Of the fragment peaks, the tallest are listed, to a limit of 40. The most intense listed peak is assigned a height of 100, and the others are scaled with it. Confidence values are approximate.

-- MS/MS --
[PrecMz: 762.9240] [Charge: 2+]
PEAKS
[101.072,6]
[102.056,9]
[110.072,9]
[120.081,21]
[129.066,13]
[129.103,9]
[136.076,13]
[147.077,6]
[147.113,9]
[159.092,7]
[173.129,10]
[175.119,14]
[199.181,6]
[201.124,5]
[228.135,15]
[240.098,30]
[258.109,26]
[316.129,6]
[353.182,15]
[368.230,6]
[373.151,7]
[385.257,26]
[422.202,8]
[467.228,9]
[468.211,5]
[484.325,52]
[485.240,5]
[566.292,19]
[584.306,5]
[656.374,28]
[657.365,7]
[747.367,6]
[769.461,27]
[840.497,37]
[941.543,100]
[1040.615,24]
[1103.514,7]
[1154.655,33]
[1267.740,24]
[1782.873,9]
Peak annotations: 101.072 [imm. Q], 102.056 [a1], 173.129 [internal VT-CO], 175.119 [y1], 201.124 [internal VT], 228.135 [internal LN], 240.098 [b2-H2O], 258.109 [b2], 353.182 [b3-H2O], 368.230 [y3-NH3], 385.257 [y3], 467.228 [b4-H2O], 468.211 [b4-NH3], 484.325 [y4], 485.240 [b4], 566.292 [b5-H2O], 584.306 [b5], 656.374 [y6], 769.461 [y7], 840.497 [y8], 941.543 [y9], 1040.615 [y10], 1154.655 [y11], 1267.740 [y12]
Best match: EQLNVTALGDVPLR 99%
Mods: none
Precursor mass error: +1.8 ppm
Explained intensity: 79%
Bonds covered: 10 of 13
Precursor neutral mass: 1523.833 Da
Order not shown by the fragments: E1-Q2, G9-D10, P12-L13

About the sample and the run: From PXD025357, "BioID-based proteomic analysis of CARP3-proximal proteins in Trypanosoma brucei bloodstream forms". The sample under study is from Trypanosoma brucei. Proteolysis was carried out with trypsin. Analysis was carried out on Q Exactive. Fragment m/z values are singly charged equivalents where a charge could be assigned, and as recorded otherwise.